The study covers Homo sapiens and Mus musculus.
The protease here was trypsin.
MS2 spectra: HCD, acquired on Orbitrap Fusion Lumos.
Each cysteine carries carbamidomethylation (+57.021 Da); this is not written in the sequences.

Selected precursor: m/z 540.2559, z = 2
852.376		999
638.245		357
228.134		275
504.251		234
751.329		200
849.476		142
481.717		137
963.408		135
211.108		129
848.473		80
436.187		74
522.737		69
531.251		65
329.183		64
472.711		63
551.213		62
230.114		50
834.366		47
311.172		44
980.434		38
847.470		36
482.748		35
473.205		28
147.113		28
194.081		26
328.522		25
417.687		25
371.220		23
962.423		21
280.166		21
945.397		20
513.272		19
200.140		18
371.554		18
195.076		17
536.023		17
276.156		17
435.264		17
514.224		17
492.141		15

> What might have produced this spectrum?
VQTISDCEK [0.99]

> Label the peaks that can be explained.
147.113 (y1); 200.140 (a2); 211.108 (b2-NH3); 228.134 (b2); 230.114 (internal-QT); 276.156 (y2); 311.172 (b3-H2O); 329.183 (b3); 417.687 (y7-H2O^2); 436.187 (y3); 481.717 (y8-H2O^2); 492.141 (internal-SDCE); 531.251 (precursor-H2O^2); 551.213 (y4); 638.245 (y5); 751.329 (y6); 834.366 (y7-H2O); 852.376 (y7); 962.423 (y8-H2O); 963.408 (y8-NH3); 980.434 (y8)

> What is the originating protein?
DNA annealing helicase and endonuclease ZRANB3 (ZRANB3, Q5FWF4, Homo sapiens), residues 678 to 686.

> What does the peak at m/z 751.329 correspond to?
m/z 751.329 is identified as y6, representing the last 6 residues (ISDCEK), charge 1+.